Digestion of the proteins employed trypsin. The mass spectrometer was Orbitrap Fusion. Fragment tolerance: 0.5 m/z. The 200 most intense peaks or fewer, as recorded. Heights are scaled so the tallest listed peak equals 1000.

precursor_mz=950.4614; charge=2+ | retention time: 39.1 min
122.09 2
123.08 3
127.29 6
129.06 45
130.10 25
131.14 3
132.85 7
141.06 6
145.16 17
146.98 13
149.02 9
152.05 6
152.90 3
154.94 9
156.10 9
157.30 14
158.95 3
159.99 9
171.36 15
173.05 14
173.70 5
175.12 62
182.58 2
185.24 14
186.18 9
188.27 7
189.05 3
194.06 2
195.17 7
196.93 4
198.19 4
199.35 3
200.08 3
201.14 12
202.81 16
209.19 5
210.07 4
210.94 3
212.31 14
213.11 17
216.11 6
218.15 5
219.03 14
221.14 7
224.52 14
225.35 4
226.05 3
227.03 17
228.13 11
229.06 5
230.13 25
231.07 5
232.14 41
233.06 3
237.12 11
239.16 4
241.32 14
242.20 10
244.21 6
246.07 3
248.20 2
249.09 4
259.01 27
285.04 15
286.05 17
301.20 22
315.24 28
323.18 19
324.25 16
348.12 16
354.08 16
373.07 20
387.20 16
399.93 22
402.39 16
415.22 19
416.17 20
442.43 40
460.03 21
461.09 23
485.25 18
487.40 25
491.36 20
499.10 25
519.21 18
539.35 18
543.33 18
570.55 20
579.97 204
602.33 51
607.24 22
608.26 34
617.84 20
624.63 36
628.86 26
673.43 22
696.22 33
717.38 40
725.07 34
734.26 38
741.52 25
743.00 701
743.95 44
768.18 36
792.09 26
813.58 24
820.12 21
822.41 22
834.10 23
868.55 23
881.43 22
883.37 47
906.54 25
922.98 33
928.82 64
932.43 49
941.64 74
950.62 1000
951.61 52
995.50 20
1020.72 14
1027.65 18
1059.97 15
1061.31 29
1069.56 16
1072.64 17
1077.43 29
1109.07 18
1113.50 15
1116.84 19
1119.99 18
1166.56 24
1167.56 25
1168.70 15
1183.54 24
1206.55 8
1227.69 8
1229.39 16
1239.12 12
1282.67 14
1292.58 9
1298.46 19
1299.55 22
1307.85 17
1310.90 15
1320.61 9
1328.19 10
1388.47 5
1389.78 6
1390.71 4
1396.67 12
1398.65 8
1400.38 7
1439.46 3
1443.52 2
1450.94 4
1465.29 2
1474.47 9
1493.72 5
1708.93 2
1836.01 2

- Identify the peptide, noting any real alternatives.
  TAGADPNDLGRDDTVLNR
Estimated confidence: almost certain
Not ruled out: none in contention

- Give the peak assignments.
  145.16 is a2, 173.05 is b2, 175.12 is y1, 230.13 is b3, 301.20 is b4, 402.39 is y3, 416.17 is b5, 485.25 is a6, 579.97 is y10(2+), 602.33 is y5, 717.38 is y6, 743.00 is y13(2+), 941.64 is p-18(2+), 1027.65 is y9-18, 1166.56 is b12-17, 1183.54 is b12, 1298.46 is b13

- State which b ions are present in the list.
  b2, b3, b4, b5, b12 and b13.

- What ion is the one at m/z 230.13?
  The m/z 230.13 peak is b3, meaning the first 3 residues (TAG), charge 1+.

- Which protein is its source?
  N-carbamoyl-L-amino acid hydrolase (MSMEG_1180, A0QRN4), residues 165 to 182.